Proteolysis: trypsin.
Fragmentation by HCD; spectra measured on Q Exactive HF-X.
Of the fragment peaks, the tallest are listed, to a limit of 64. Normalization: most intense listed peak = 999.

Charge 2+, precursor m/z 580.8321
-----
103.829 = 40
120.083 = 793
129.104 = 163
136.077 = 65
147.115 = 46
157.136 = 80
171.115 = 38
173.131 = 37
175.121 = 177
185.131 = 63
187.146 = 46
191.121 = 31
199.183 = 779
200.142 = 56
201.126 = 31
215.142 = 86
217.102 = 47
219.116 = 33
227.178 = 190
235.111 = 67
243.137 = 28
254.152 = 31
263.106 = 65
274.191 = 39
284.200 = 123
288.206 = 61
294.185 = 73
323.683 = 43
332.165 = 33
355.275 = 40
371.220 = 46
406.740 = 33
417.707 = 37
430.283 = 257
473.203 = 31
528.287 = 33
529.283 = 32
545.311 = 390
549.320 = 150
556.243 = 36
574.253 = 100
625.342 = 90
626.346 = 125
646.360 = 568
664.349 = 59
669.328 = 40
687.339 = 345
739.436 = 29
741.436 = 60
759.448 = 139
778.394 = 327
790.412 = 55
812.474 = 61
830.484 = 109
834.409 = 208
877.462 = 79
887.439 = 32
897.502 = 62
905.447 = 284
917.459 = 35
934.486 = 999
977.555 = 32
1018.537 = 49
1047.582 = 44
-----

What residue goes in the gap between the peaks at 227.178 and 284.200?
A gap of 57.022 fits glycine (G), residue mass 57.021.

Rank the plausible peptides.
1. LIGVNDNFLR (0.99)

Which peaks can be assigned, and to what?
y1 (175.121), y2 (288.206), y4 (549.320), y5 (664.349), y6 (778.394), y7 (877.462), y8 (934.486), b2 (227.178), b3 (284.200), y8-NH3 (917.459), a2 (199.183), int. IG (171.115), imm F (120.083)

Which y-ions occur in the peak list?
y1, y2, y4, y5, y6, y7 and y8.

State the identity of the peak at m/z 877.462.
The annotation at m/z 877.462 is y7, which stands for the last 7 residues (VNDNFLR), charge 1+.